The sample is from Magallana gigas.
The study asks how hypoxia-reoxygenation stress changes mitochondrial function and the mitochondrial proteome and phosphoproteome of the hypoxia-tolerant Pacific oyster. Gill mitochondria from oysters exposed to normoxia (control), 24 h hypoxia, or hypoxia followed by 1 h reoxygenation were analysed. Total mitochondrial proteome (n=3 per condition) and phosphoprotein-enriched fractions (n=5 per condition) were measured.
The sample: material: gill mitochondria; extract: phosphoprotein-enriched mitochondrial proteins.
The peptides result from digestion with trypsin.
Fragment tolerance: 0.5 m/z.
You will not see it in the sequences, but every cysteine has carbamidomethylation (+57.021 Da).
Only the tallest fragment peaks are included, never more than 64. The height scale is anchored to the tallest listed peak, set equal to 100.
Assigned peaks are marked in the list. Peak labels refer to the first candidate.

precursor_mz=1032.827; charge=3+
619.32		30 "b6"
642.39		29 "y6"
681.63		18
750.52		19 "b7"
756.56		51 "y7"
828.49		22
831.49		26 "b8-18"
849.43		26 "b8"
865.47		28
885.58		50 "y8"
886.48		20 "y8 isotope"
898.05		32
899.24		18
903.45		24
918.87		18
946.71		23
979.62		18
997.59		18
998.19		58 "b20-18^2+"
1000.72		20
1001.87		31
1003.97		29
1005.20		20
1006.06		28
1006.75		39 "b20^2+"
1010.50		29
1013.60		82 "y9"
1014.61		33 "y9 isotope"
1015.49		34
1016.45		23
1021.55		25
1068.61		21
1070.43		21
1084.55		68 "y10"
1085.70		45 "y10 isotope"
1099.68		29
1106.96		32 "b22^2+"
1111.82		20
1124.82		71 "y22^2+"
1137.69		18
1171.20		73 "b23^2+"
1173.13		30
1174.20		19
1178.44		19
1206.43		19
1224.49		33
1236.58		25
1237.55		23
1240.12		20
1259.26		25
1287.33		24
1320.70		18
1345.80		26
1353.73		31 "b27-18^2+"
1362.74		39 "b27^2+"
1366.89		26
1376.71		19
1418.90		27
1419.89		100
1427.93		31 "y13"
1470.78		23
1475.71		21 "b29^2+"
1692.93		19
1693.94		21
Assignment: SFMGPVMVGSSQGGM(ox)SIEDVAQENPTAILK (medium); SFMGPVM(ox)VGSSQGGMSIEDVAQENPTAILK (very low)
Localization is not certain.